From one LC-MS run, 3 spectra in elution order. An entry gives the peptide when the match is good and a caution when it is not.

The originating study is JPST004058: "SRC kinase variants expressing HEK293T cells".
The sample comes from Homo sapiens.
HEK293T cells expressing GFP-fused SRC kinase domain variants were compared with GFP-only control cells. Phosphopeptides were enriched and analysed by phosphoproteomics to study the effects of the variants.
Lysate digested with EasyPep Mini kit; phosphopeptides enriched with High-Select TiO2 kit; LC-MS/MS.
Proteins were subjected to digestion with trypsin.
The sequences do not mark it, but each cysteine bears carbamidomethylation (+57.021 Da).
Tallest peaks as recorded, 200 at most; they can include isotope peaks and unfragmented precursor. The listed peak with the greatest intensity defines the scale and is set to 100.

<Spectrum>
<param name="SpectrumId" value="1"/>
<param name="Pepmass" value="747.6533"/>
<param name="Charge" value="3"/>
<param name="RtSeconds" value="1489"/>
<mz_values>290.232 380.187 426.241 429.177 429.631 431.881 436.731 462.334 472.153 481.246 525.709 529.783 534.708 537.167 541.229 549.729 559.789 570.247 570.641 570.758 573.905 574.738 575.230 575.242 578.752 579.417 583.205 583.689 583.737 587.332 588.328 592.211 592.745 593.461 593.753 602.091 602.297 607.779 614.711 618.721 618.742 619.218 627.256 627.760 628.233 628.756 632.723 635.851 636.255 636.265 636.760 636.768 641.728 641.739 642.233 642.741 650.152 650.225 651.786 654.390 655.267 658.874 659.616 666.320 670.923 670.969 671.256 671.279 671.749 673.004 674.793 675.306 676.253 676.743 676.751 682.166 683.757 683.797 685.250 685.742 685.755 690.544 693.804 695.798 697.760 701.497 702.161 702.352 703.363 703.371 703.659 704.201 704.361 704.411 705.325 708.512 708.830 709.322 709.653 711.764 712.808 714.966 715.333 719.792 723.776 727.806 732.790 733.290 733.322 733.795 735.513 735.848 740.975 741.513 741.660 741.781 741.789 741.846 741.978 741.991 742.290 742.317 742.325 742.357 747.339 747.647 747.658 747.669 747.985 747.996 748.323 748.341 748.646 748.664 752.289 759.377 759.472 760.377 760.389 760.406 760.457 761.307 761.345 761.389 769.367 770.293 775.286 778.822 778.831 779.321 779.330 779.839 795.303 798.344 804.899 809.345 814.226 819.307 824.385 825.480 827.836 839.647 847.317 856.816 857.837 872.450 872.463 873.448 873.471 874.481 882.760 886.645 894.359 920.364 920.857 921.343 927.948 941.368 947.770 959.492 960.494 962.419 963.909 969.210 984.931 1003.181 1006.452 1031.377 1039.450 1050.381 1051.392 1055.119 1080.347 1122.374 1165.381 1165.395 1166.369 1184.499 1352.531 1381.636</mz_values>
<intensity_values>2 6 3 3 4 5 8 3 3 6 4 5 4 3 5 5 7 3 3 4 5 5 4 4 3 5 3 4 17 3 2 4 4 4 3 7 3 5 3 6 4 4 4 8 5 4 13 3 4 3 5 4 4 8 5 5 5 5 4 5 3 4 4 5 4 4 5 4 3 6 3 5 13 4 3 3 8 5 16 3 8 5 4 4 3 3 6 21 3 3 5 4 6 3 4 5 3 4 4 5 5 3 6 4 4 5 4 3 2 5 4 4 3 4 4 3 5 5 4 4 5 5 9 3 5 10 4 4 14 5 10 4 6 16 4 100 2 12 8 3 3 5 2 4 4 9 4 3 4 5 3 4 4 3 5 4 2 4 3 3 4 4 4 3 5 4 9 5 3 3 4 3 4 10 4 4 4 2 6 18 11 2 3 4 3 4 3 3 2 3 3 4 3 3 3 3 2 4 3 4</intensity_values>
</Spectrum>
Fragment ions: 587.332 = y5; 702.352 = y6; 759.377 = y7; 380.187 = y7 2+; 872.463 = y8; 436.731 = y8 2+; 959.492 = y9; 529.783 = y10 2+; 666.320 = y13 2+; 641.728 = b13 2+; 685.250 = b14 2+; 741.789 = b15 2+; 770.293 = b16 2+; 920.364 = b19 2+; 742.357 = y7-NH3; 927.948 = y18-H2O 2+; 704.201 = b7-H2O; 941.368 = b10-H3PO4; 1165.381 = b12-H2O; 1184.499 = b13-H3PO4; 592.745 = b13-H3PO4 2+; 632.723 = b13-H2O 2+; 636.255 = b14-H3PO4 2+; 676.253 = b14-H2O 2+; 732.790 = b15-H2O 2+; 761.307 = b16-H2O 2+; 778.831 = b17-H3PO4 2+; 847.317 = b18-H2O 2+; 984.931 = b21-H3PO4 2+; 741.660 = parent-H2O 3+; 741.978 = parent-NH3 3+; 747.647 = parent 3+; 636.760 = b14-H3PO4 2+ isotope; 642.233 = b13 2+ isotope; 676.751 = b14-H2O 2+ isotope; 685.755 = b14 2+ isotope; 733.290 = b15-H2O 2+ isotope; 742.317 = parent-NH3 3+ isotope; 747.985 = parent 3+ isotope; 748.323 = parent 3+ 2nd isotope; 748.664 = parent 3+ 3rd isotope; 760.377 = y7 isotope; 779.330 = b17-H3PO4 2+ isotope; 873.471 = y8 isotope; 920.857 = b19 2+ isotope; 960.494 = y9 isotope
Peptide matches:
- S(ph)SGGSEHSTEGSVSLGDGQLNR, probability 0.35
- SSGGS(ph)EHSTEGSVSLGDGQLNR, probability 0.20
- SS(ph)GGSEHSTEGSVSLGDGQLNR, probability 0.15
- SSGGSEHSTEGS(ph)VSLGDGQLNR, probability 0.05
Localization is not certain.

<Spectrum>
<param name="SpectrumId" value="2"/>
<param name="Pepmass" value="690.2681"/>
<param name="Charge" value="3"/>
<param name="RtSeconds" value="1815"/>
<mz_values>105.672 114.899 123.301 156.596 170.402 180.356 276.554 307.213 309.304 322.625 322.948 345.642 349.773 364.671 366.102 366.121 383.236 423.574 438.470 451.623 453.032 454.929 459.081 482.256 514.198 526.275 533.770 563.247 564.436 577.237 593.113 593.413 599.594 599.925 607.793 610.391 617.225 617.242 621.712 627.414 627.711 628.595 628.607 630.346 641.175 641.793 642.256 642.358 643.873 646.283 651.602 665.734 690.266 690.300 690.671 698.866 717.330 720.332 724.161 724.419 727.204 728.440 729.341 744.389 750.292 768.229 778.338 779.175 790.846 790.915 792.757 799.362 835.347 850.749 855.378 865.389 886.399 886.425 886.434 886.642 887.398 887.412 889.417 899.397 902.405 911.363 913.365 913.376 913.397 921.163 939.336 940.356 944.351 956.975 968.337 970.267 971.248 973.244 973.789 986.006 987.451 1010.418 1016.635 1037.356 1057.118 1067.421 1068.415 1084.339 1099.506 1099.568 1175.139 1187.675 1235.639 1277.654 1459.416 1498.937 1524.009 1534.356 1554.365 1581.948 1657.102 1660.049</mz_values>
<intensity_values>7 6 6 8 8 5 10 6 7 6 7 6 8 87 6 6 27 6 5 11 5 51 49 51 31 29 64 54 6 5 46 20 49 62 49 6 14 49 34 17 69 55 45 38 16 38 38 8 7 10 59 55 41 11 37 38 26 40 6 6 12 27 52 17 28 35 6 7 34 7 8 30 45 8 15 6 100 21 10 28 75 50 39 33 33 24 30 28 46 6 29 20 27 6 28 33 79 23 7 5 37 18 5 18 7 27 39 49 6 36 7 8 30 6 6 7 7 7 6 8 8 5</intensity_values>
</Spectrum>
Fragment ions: 526.275 = y4; 364.671 = y6 2+; 799.362 = y7; 886.399 = y8; 790.846 = y14 2+; 971.248 = b8; 1084.339 = b9; 855.378 = y15-H2O 2+; 902.405 = y17-H3PO4 2+; 690.266 = parent 3+
Peptide matches:
- S(ph)SSM(ox)SS(ph)IDLVSASDDVHR, probability 0.30
- S(ph)SSM(ox)S(ph)SIDLVSASDDVHR, probability 0.25
- SS(ph)SM(ox)SS(ph)IDLVSASDDVHR, probability 0.05
- SS(ph)SM(ox)S(ph)SIDLVSASDDVHR, probability 0.05
Localization is not certain.

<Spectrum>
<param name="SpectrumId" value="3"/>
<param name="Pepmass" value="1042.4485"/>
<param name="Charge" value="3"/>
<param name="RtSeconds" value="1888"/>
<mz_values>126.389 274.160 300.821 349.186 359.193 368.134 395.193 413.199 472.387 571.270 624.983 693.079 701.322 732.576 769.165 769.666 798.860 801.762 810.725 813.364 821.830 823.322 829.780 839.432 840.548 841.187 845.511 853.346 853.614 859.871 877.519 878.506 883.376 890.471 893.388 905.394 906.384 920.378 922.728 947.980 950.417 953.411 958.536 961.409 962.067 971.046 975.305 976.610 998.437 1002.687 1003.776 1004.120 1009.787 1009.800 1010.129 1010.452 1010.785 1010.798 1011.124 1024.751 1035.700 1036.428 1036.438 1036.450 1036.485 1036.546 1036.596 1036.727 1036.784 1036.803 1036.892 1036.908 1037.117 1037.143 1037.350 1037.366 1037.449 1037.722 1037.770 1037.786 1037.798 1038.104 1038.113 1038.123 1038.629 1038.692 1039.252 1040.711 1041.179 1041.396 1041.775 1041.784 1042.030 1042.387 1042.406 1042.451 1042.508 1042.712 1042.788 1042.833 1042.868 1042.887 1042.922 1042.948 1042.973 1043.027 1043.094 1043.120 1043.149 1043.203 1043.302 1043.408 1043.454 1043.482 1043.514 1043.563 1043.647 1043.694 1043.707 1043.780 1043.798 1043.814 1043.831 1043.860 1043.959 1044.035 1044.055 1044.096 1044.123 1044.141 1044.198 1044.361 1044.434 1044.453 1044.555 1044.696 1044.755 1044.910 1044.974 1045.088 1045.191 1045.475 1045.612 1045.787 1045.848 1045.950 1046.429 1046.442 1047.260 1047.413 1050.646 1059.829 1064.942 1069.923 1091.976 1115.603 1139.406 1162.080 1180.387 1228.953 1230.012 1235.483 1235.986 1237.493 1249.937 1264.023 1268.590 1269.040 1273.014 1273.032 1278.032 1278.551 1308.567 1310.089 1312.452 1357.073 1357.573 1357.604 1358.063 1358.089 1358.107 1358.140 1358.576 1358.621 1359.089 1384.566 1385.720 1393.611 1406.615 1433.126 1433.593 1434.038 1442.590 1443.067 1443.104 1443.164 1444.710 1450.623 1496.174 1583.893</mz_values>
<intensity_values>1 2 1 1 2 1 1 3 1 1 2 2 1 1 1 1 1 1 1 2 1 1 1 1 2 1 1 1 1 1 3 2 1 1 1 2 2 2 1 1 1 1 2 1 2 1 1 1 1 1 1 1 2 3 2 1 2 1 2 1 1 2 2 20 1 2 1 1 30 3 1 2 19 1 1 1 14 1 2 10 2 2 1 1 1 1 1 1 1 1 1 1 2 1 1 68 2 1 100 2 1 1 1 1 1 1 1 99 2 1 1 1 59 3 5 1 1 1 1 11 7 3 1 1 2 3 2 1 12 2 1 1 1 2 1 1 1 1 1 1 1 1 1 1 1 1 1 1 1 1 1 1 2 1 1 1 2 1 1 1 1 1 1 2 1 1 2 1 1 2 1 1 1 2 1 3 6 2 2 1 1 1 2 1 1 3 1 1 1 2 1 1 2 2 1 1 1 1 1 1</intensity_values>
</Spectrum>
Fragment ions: 359.193 = y3; 571.270 = y5; 853.346 = y14 2+; 1273.032 = y22 2+; 1308.567 = y23 2+; 1357.073 = y24 2+; 1406.615 = y25 2+; 413.199 = b4; 1278.032 = b23 2+; 1264.023 = y22-H2O 2+; 1357.604 = y25-H3PO4 2+; 395.193 = b4-H2O; 1269.040 = b23-H2O 2+; 1009.787 = parent-H3PO4 3+; 1036.450 = parent-H2O 3+; 1042.451 = parent 3+; 1010.129 = parent-H3PO4 3+ isotope; 1042.788 = parent 3+ isotope; 1357.573 = y24 2+ isotope; 1358.063 = y24 2+ 2nd isotope; 1358.107 = y25-H3PO4 2+ isotope
Peptide matches:
- EPSVPASCAVSATYERS(ph)PS(ph)PAHLPDDPK, probability 0.25
- EPSVPASCAVSATY(ph)ERS(ph)PSPAHLPDDPK, probability 0.10
- EPSVPAS(ph)CAVSATYERS(ph)PSPAHLPDDPK, probability 0.10
- EPSVPAS(ph)CAVSATYERSPS(ph)PAHLPDDPK, probability 0.10
Localization is not certain.